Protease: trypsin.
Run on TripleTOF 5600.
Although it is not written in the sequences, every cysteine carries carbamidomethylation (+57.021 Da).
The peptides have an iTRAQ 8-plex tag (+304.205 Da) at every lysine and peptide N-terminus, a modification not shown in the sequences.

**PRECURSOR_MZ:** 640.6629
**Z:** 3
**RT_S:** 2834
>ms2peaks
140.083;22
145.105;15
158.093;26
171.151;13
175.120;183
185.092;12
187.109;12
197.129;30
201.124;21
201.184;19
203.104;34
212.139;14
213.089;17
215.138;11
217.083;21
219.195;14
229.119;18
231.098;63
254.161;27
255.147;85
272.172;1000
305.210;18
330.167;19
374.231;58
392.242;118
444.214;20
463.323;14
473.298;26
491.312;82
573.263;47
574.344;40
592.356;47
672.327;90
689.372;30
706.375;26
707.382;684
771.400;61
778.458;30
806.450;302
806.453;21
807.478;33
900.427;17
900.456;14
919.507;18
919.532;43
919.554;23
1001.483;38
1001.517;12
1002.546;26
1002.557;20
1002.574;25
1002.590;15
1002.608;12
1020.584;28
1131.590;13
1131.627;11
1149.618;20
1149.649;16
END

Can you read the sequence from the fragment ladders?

Precursor (3+) at m/z 640.6629: neutral mass 1918.967 Da.

y-ion series, C-terminus onward, starting at 19.018 (water plus a proton):
y1 175.120: +156.102 = R
y2 272.172: +97.052 = P
y4 444.214: +172.042 = possibly D + G
y5 573.263: +129.049 = E
y6 672.327: +99.064 = V
y7 771.400: +99.073 = V
y8 900.456: +129.056 = E
Remaining mass between the last y ion and MH+: 1019.52 = residues not identified by this step

b fragments, read from the N-terminus, starting with one proton (1.007):
b1 392.242: +391.235 = S with the terminal +304.21
b2 491.312: +99.070 = V
b3 592.356: +101.044 = T
b4 707.382: +115.026 = D
b5 806.453: +99.071 = V
b6 919.532: +113.079 = L/I
b7 1020.584: +101.052 = T
b8 1149.618: +129.034 = E

Sequence with mass gaps: SVTDVLTEVVE{172.042}PR. L = Leu or Ile.

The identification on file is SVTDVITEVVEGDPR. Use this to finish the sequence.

- GD: calculated 172.048, observed 172.042
Total: 1919.015 Da calculated, 1918.967 Da from the precursor.

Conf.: 99%
Fragment ions: 175.120 (y1), 272.172 (y2), 444.214 (y4), 573.263 (y5), 672.327 (y6), 771.400 (y7), 900.456 (y8), 1001.483 (y9), 392.242 (b1), 491.312 (b2), 592.356 (b3), 707.382 (b4), 806.453 (b5), 919.532 (b6), 1020.584 (b7), 1149.618 (b8), 158.093 (y1-17), 254.161 (y2-18), 255.147 (y2-17), 185.092 (y3-18^2), 473.298 (b2-18), 574.344 (b3-18), 689.372 (b4-18), 1002.574 (b7-18), 1131.627 (b8-18), 463.323 (a2), 778.458 (a5), 197.129 (internal-IT-18), 201.124 (internal-VT), 203.104 (internal-TE-28), 213.089 (internal-DP), 215.138 (internal-IT), 217.083 (internal-TD), 229.119 (internal-EV), 231.098 (internal-TE), 330.167 (internal-TEV), 305.210 (cleaved tag)